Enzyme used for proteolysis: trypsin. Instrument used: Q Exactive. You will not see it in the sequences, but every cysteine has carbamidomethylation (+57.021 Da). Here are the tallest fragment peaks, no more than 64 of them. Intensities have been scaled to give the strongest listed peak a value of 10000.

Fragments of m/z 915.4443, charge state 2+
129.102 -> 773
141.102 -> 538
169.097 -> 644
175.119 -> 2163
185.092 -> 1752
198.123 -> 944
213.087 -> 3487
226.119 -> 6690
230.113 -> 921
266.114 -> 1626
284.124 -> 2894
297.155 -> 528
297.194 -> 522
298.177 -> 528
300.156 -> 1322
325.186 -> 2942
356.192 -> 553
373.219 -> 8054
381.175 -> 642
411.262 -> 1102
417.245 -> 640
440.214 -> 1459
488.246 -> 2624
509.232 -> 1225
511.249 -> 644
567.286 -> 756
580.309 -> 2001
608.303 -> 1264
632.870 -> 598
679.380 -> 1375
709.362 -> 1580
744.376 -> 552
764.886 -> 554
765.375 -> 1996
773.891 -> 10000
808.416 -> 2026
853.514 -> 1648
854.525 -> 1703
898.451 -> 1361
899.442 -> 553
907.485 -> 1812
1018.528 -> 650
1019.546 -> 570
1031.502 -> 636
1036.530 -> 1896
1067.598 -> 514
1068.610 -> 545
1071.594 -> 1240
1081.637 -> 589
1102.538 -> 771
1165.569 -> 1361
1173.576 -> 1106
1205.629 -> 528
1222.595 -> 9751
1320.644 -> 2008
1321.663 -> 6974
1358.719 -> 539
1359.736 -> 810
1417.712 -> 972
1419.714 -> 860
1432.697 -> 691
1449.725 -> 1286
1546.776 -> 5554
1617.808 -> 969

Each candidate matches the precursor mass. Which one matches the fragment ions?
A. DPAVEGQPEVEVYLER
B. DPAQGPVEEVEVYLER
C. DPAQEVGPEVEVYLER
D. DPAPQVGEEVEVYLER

The answer is DPAPQVGEEVEVYLER, option D. Matched b and y ions: 13 for A, 13 for B, 13 for C and 19 for D.

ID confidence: 99%
Fragment ions: 141.102 internal PA-CO, 169.097 internal PA, 175.119 y1, 185.092 a2, 198.123 internal PQ-CO, 213.087 b2, 226.119 internal PQ, 266.114 b3-H2O, 284.124 b3, 297.155 internal APQ, 325.186 internal PQV, 381.175 b4, 417.245 y3, 509.232 b5, 511.249 internal PQVGE, 580.309 y4, 608.303 b6, 679.380 y5, 764.886 y13-H2O++, 765.375 y13-NH3++, 773.891 y13++, 808.416 y6, 907.485 y7, 1018.528 y8-H2O, 1036.530 y8, 1165.569 y9, 1222.595 y10, 1321.663 y11, 1432.697 y12-NH3, 1449.725 y12, 1546.776 y13, 1617.808 y14